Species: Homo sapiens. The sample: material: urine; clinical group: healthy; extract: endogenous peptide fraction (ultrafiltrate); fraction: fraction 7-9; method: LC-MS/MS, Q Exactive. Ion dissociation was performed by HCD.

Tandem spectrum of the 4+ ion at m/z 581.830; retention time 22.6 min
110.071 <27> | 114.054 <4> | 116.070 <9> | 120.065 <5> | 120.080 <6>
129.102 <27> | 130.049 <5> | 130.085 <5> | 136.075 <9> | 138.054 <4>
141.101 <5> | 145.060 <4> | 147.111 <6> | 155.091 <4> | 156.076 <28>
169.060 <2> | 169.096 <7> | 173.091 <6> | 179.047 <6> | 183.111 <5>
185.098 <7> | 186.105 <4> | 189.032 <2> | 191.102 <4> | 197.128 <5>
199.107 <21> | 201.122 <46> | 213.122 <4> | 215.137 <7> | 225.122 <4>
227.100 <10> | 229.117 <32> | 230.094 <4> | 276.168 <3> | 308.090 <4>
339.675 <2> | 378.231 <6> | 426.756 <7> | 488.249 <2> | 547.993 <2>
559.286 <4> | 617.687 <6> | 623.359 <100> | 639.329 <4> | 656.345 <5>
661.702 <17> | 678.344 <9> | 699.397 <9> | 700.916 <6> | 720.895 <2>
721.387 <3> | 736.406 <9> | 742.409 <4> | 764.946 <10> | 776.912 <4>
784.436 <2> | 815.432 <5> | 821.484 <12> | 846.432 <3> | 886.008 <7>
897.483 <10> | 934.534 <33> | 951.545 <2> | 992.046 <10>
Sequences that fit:
#1 VEIDPEIQKVKSREREQIK [very high, 99%]
Mods: none
Elemental formula: C100H174N30O33
Calculated mass: 2323.2860 Da
Explained intensity: 57%
From protein: Keratin, type II cytoskeletal 1 (KRT1, P04264)
Organism: Homo sapiens
Order not fixed by the main ion series: K9-I18
Interpreted peaks:
y15^3+: 623.359
a2: 201.122
y15^2+: 934.534
b2: 229.117
y1-H2O: 129.102
internal PE-CO: 199.107
y16^3+: 661.702
y13^2+: 821.484
y12^2+: 764.946
y16^2+: 992.046
internal PE: 227.100
y17^3+: 699.397
y14^2+: 886.008
y11^2+: 700.916
y1: 147.111
y1-NH3: 130.085
y18^3+: 742.409
y13^3+: 547.993